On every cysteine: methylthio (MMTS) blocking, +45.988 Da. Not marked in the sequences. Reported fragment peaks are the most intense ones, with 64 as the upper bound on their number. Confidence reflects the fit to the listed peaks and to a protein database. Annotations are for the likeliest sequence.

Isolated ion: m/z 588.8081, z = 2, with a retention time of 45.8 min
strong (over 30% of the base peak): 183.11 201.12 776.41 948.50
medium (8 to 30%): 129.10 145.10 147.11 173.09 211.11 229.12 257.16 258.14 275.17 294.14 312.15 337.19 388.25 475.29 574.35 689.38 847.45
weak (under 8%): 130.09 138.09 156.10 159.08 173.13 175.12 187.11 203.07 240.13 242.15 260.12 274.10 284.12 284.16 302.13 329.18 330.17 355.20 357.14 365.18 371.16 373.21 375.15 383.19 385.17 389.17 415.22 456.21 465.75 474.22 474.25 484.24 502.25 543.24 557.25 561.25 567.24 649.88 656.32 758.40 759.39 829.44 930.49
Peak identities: y1-H2O 129.10, y1-NH3 130.09, int TA-CO 145.10, y1 147.11, int AS 159.08, int TA 173.09, int VS 187.11, a2 201.12, int SD 203.07, b2-H2O 211.11, b2 229.12, int LQ 242.15, y2-H2O 257.16, y2-NH3 258.14, int TAS 260.12, int ASD 274.10, y2 275.17, int SDV-H2O 284.12, int SDV 302.13, b3-H2O 312.15, int SLQ 329.18, b3 330.17, int TASD 375.15, b4-H2O 383.19, y3 388.25, int SDVS 389.17, y8-H2O^2 415.22, y9-H2O^2 465.75, y4 475.29, y5 574.35, y6 689.38, y7-H2O 758.40, y7 776.41, y8-H2O 829.44, y8 847.45, y9-H2O 930.49, y9 948.50
Match: EVTASDVSLQK
Estimated confidence: 0.99
Alternative assignments: none
Mods: none | Elemental formula: C49H85N13O20 | Monoisotopic mass: 1175.6034 Da | Precursor mass error: -1.5 ppm | Intensity explained: 79% | Cleavages seen: 9 of 10 | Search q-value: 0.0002 | Source protein: VPS9 domain-containing protein (AXG93_4875s1520, A0A176WQ45) | Precursor neutral mass: 1175.602 Da | Residues the ladder does not order: E1-V2

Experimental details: Species sampled: Marchantia polymorpha. Digestion of the proteins employed trypsin. Tandem mass spectra were obtained on Orbitrap Exploris 480 by means of HCD fragmentation.